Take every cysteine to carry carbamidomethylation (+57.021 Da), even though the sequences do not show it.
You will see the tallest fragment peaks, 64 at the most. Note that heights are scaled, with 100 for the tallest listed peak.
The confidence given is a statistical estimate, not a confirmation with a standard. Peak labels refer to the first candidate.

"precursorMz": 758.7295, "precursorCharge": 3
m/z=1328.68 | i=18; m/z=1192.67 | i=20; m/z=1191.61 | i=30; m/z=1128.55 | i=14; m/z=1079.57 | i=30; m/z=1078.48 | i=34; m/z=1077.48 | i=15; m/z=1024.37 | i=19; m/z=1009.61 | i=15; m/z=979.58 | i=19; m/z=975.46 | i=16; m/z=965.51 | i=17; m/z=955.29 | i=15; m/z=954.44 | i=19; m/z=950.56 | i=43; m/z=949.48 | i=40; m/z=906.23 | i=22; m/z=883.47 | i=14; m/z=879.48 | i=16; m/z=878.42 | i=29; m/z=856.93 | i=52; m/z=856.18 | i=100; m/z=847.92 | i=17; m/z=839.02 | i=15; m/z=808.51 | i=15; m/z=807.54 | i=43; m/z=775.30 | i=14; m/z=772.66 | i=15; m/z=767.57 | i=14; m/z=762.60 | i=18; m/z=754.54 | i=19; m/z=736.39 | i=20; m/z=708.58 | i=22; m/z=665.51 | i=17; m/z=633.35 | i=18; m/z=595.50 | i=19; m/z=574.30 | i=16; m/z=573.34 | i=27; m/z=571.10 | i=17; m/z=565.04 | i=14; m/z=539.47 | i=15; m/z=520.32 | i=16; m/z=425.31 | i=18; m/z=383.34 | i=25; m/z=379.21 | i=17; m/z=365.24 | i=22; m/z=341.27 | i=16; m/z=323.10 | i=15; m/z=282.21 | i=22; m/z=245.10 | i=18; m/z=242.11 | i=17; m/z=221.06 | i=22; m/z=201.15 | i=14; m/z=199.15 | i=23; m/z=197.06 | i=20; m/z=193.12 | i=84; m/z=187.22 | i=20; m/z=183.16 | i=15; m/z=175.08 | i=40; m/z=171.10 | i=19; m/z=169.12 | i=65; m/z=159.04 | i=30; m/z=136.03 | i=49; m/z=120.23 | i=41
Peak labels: y1 at 175.08, y8 at 949.48, y9 at 1078.48, y10 at 1191.61, y11 at 1328.68, y14^2 at 807.54, y15^2 at 856.18, y15^3 at 571.10, y17^2 at 954.44, b2 at 221.06, b16^2 at 878.42, a2 at 193.12, a6 at 633.35, immonium F at 120.23, immonium Y at 136.03, y10 isotope at 1192.67
Top hit: GYFPVPALTHLEGPYLNMVR (high, 99%)
Formula: C107H160N26O27S
Calculated mass: 2273.1667 Da
Explained intensity: 38%
Species: Mycolicibacterium smegmatis
Precursor neutral mass: 2273.167 Da
Order not shown by the fragments: G1-Y2, P4-V5, A7-T9, G13-L16, N17-V19

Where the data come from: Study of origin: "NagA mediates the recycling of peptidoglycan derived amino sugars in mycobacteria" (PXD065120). The sample originates from Mycolicibacterium smegmatis. Sample details: material: whole cells; medium: Middlebrook 7H9; time: mid-exponential phase (OD600 0.8); genotype: nagA deletion mutant. enzyme=trypsin. Instrument = Orbitrap Fusion. Fragment masses are of low resolution, good to about 0.5 m/z.